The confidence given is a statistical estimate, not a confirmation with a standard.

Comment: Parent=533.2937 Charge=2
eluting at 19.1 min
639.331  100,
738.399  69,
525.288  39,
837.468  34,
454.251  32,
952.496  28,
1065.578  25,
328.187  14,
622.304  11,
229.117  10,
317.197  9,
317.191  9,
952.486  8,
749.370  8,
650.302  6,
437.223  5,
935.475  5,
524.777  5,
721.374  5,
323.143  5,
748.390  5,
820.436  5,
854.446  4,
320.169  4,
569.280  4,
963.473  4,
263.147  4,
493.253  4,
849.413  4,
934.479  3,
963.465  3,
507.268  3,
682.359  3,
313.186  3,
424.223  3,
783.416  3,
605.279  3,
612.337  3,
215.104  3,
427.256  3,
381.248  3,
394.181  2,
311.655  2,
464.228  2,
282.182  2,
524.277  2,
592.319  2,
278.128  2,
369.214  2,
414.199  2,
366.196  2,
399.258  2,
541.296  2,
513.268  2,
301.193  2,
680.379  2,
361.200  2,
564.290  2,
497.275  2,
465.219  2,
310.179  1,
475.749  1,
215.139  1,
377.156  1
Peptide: LDVVNAHAAR [near certain]
Mods: none; Formula: C45H76N16O14; Calculated mass: 1064.5727 Da; Share of listed intensity explained: 80%; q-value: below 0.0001; Protein: Pseudouridine synthase (CCNA_01915, A0A0H3C9F0); Residues: 178-187; Neutral mass: 1064.573 Da
Fragment ions: 215.104 [internal-DV]; 229.117 [b2]; 263.147 [y5 2+]; 310.179 [b3-H2O]; 311.655 [y6-NH3 2+]; 313.186 [internal-VVN]; 317.191 [y3]; 320.169 [y6 2+]; 328.187 [b3]; 366.196 [b7-H2O 2+]; 394.181 [internal-NAHA]; 399.258 [a4]; 427.256 [b4]; 437.223 [y4-NH3]; 454.251 [y4]; 524.277 [b5-NH3]; 524.777 [precursor-NH3 2+]; 525.288 [y5]; 541.296 [b5]; 612.337 [b6]; 622.304 [y6-NH3]; 639.331 [y6]; 721.374 [y7-NH3]; 738.399 [y7]; 820.436 [b8]; 837.468 [y8]; 934.479 [y9-H2O]; 935.475 [y9-NH3]; 952.496 [y9]; 1065.578 [precursor]

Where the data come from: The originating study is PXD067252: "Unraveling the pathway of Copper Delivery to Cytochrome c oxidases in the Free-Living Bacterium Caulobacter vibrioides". Species of origin: Caulobacter vibrioides NA1000. Experimental condition: strain: NA1000; material: whole cells. For digestion, trypsin was used. Recorded on timsTOF Pro.